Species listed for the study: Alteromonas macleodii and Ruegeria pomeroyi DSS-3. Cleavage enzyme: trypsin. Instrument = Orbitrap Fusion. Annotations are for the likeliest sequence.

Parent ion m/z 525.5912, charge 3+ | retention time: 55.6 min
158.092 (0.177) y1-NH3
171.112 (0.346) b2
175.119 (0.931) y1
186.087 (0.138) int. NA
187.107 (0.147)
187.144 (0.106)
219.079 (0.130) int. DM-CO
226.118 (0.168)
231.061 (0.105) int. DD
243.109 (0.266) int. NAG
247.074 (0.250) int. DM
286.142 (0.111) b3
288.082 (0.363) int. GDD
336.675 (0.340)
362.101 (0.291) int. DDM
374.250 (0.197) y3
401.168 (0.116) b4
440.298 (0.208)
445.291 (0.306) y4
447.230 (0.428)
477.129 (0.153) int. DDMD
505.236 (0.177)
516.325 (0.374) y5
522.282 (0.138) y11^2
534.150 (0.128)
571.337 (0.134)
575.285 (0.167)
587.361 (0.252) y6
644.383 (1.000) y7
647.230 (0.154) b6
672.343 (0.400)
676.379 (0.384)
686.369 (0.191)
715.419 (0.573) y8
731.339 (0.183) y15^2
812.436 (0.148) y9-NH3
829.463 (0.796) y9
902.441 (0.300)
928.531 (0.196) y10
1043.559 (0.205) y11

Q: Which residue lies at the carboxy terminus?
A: It is arginine (R).

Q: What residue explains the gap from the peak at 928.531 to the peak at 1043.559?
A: Delta = 115.028; match: aspartate (D) (residue mass 115.027).

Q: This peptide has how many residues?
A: Residue count: 16.

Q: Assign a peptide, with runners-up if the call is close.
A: LGDDMDVNAGAAAAKR - 99%